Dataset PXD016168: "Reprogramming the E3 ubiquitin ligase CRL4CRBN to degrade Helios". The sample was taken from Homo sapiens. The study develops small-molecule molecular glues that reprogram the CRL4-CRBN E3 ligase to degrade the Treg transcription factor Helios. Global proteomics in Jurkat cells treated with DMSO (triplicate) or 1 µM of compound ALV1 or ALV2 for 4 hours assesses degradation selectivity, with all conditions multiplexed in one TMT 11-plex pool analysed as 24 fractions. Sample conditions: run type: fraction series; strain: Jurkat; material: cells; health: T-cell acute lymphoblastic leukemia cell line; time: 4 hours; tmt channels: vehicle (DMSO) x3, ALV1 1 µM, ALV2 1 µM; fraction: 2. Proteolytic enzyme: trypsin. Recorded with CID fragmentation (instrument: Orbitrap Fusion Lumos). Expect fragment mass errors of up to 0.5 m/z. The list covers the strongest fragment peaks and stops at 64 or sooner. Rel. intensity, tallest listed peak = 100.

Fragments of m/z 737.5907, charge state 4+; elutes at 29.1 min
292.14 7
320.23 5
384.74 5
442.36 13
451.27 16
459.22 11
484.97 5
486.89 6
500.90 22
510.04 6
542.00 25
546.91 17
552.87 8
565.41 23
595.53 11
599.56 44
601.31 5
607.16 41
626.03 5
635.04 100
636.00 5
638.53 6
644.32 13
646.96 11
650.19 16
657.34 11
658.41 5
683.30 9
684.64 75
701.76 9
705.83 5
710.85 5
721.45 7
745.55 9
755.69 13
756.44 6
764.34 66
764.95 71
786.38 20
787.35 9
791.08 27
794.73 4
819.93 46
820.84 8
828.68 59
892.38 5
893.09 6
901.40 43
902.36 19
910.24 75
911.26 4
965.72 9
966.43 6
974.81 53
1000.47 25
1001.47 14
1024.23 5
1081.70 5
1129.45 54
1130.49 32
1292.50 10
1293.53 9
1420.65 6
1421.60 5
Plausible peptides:
  [TMT6plex]-DNPTEDVEYQC[Carbamidomethyl]VADNC[Carbamidomethyl]HSHAK[TMT6plex]	confident
Molecular formula: C116[13C]8H189N33[15N]2O44S2
Calculated monoisotopic mass: 2946.3278 Da
Mass error: +2.0 ppm
Bonds covered: 13 of 20
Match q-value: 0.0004
Protein's organism: Homo sapiens
Fragment assignments:
b2 459.22
y6++ 484.97
b7++ 500.90
y11+++ 510.04
y7++ 542.00
y12+++ 552.87
b8++ 565.41
y8++ 599.56
y13+++ 607.16
y9++ 635.04
b9++ 646.96
y14+++ 650.19
b4 657.34
b4 isotope 658.41
y15+++ 683.30
y10++ 684.64
b10-H2O++ 701.76
b10++ 710.85
y16+++ 721.45
y11++ 764.34
b5 786.38
b5 isotope 787.35
b11++ 791.08
y12++ 828.68
b6 901.40
b6 isotope 902.36
y13++ 910.24
y14++ 974.81
b7 1000.47
b7 isotope 1001.47
y15++ 1024.23
y16++ 1081.70
b8 1129.45
b8 isotope 1130.49
b9 1292.50
b9 isotope 1293.53
b10 1420.65
b10 isotope 1421.60